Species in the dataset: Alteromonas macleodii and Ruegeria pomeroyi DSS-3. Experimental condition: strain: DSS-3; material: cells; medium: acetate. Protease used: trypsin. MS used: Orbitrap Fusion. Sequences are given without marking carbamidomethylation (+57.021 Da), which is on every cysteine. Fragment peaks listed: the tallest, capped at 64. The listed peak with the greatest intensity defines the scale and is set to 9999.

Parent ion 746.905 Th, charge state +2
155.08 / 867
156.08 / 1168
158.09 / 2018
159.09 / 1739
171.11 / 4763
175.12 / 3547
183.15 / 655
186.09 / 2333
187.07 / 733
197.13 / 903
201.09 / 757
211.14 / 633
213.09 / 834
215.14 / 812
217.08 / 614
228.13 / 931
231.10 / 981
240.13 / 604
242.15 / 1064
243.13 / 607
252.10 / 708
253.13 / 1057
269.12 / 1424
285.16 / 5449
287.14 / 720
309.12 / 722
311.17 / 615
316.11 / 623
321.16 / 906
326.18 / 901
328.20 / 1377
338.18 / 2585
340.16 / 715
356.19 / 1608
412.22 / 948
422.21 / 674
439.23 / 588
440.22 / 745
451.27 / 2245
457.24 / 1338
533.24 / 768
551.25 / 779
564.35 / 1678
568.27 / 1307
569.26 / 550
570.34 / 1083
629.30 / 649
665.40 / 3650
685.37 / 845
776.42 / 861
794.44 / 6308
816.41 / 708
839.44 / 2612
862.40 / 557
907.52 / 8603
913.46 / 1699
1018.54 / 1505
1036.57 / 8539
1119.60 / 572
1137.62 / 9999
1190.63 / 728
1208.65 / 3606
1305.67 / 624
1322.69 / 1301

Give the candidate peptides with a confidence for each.
GLNATEIETLLYR (0.99)

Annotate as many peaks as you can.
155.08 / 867 none
156.08 / 1168 none
158.09 / 2018 y1-NH3+
159.09 / 1739 none
171.11 / 4763 b2+
175.12 / 3547 y1+
183.15 / 655 none
186.09 / 2333 internal NA
187.07 / 733 none
197.13 / 903 internal TL-H2O
201.09 / 757 none
211.14 / 633 none
213.09 / 834 internal TE-H2O
215.14 / 812 internal TL
217.08 / 614 none
228.13 / 931 internal LN
231.10 / 981 internal TE
240.13 / 604 none
242.15 / 1064 none
243.13 / 607 internal EI
252.10 / 708 none
253.13 / 1057 none
269.12 / 1424 internal NAT-H2O
285.16 / 5449 b3+
287.14 / 720 internal NAT
309.12 / 722 none
311.17 / 615 none
316.11 / 623 none
321.16 / 906 y2-NH3+
326.18 / 901 none
328.20 / 1377 a4+
338.18 / 2585 y2+
340.16 / 715 none
356.19 / 1608 b4+
412.22 / 948 none
422.21 / 674 none
439.23 / 588 b5-H2O+
440.22 / 745 b5-NH3+
451.27 / 2245 y3+
457.24 / 1338 b5+
533.24 / 768 none
551.25 / 779 none
564.35 / 1678 y4+
568.27 / 1307 b6-H2O+
569.26 / 550 none
570.34 / 1083 none
629.30 / 649 none
665.40 / 3650 y5+
685.37 / 845 none
776.42 / 861 y6-H2O+
794.44 / 6308 y6+
816.41 / 708 none
839.44 / 2612 none
862.40 / 557 none
907.52 / 8603 y7+
913.46 / 1699 none
1018.54 / 1505 none
1036.57 / 8539 y8+
1119.60 / 572 y9-H2O+
1137.62 / 9999 y9+
1190.63 / 728 y10-H2O+
1208.65 / 3606 y10+
1305.67 / 624 y11-NH3+
1322.69 / 1301 y11+
Likely also present: FAWQPGMTQEFPMDINPAR, charge 3, m/z 746.02; its peaks: y5+ 570.34, y6+ 685.37, y7+ 816.41, y8+ 913.46